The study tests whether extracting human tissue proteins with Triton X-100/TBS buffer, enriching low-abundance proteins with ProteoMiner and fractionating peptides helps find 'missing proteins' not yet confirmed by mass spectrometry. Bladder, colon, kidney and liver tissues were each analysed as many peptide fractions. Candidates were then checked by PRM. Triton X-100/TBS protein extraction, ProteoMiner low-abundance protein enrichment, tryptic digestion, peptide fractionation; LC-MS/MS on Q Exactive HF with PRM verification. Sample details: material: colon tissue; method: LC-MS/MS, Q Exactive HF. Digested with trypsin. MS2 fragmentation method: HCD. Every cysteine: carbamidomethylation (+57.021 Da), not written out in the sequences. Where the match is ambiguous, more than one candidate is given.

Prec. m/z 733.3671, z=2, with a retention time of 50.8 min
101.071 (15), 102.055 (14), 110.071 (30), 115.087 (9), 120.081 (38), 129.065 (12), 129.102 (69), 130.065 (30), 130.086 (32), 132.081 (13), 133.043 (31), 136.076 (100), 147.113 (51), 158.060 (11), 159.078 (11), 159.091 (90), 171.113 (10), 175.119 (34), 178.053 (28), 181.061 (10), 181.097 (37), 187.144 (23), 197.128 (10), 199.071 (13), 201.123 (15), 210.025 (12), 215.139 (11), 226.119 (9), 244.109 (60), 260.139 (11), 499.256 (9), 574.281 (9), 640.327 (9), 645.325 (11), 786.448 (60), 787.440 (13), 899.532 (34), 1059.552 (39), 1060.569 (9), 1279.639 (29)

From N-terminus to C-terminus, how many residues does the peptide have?
Residue count: 12.

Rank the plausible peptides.
WGYCLGERPTVK
Match confidence: 0.99

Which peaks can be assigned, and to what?
102.055	imm(E)
129.102	y1-H2O
130.086	y1-NH3
133.043	imm(C(cam))
136.076	imm(Y)
147.113	y1
159.091	imm(W)
171.113	internal LG
201.123	internal TV
244.109	b2
640.327	y11^2
786.448	y7
899.532	y8
1059.552	y9
1279.639	y11